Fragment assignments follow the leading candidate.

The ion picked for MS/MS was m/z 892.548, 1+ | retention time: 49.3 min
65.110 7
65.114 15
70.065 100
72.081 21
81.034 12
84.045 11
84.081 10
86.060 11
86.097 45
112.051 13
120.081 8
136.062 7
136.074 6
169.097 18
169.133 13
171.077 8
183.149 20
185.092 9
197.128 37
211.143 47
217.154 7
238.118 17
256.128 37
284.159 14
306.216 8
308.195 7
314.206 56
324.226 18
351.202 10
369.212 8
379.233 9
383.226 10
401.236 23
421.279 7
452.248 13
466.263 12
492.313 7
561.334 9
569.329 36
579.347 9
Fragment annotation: y2 +VV (217.15); y3 +P (314.21); y4 +S (401.24); y6 +PA (569.33); b2 +LP (211.14); b3 +L (324.23); b4 +P (421.28); b5 +A (492.31); b6 +S (579.35); y4-H2O (383.23); b6-H2O (561.33); a2 (183.15); int PA (169.10); int PV-CO (169.13); int SP (185.09); int PV (197.13); int PAS-H2O (238.12); int PAS (256.13); int SPV (284.16); int PLP (308.20); int LPAS (369.21); int PLPA (379.23); int PASPV (452.25); int PLPAS (466.26); imm(P) (70.07); imm(V) (72.08); imm(L/I) (86.10)
Best hit: LPLPASPVV 99%
Elemental formula: C43H73N9O11
Calculated monoisotopic mass: 891.5430 Da
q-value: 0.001
Protein match: Polyhomeotic-like protein 3 (PHC3, Q8NDX5)
Protein positions: 456-464

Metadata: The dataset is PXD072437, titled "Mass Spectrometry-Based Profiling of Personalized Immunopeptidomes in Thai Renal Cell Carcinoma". The sample was taken from Homo sapiens. The experiment did not involve protease digestion of the sample. Instrument = Q Exactive HF.